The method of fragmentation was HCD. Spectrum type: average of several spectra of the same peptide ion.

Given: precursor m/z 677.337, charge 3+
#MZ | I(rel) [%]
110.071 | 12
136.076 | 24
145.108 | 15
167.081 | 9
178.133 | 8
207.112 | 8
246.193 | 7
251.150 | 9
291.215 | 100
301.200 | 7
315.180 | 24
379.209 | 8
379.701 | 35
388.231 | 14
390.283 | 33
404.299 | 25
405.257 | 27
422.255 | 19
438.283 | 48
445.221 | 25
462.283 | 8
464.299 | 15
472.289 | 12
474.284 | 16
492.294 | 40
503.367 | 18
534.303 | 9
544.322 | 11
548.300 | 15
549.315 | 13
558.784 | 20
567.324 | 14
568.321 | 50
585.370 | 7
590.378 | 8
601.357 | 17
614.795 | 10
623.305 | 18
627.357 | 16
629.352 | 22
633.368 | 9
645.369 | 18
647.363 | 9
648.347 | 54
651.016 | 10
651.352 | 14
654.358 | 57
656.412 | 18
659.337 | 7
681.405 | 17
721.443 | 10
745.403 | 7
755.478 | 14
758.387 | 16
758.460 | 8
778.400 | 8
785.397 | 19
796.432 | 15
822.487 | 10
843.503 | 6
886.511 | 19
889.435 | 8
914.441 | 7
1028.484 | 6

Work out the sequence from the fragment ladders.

Precursor record: m/z 677.337 | charge 3+ | neutral mass 2028.989 Da.

y ions in order from the C-terminus, measured from water plus a proton (19.018):
y1 291.215: +272.197 = K(+144.10)
y2 438.283: +147.068 = F
y3 567.324: +129.041 = E
y4 654.358: +87.034 = S
y5 785.397: +131.039 = M
y6 914.441: +129.044 = E
y7 1028.484: +114.043 = N
Taking the last y ion from MH+ leaves 1001.51 = a stretch of undetermined residues

Here is the b series, read from the N-terminus and starting from a proton (1.007):
b2 379.209: +378.202 = tentatively A + Y, or F + S, or H + P, after taking off the terminal +144.10, order unknown
b3 492.294: +113.085 = L/I
b4 629.352: +137.058 = H
b5 758.387: +129.035 = E
b6 889.435: +131.048 = M

Between the cleavages of b 889.435 and y 1028.484, by the precursor mass: 113.08 = L/I

From these steps alone: <gap 378.202>LHEMLNEMSEFK(itraq4). L = Leu or Ile.

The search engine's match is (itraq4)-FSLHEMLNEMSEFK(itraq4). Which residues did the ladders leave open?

(itraq4)-FS accounts for the 378.202 gap (calc. 378.203).
Calculated mass 2028.989 Da; observed 2028.989 Da.

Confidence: almost certain, 99%
Fragment matches: imm H = 110.071; cleaved tag = 145.108; int. LH = 251.150; y1 = 291.215; b4++ = 315.180; b2 = 379.209; b5++ = 379.701; y2 = 438.283; b6++ = 445.221; a3 = 464.299; b3-H2O = 474.284; b3 = 492.294; y3-H2O = 549.315; b8++ = 558.784; y3 = 567.324; a4 = 601.357; b9-NH3++ = 614.795; b9++ = 623.305; b4 = 629.352; y4 = 654.358; b5 = 758.387; y5 = 785.397; b6 = 889.435; y6 = 914.441; y7 = 1028.484